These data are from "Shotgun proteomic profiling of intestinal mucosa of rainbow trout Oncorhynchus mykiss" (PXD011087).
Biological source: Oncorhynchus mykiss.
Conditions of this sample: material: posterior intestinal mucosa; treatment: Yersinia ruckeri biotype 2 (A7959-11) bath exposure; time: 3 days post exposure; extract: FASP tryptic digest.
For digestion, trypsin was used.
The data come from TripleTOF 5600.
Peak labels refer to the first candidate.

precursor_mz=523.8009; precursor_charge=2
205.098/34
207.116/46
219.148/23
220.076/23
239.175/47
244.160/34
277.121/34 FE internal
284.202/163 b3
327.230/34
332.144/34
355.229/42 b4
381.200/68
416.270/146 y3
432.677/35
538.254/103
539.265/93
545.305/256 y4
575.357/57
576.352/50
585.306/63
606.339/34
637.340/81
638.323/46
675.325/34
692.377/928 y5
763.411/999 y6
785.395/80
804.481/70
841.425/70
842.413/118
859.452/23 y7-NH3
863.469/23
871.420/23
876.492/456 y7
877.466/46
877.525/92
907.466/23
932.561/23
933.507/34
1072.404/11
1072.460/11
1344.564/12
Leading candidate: GLLAFEQLR
Certainty: confident, 99%
Next best: none found
Monoisotopic mass: 1045.5920 Da
Bond coverage: 5 of 8
Protein: Neutral alpha-glucosidase AB (ganaba, A0A8C7WJ07)
Observed mass: 1045.587 Da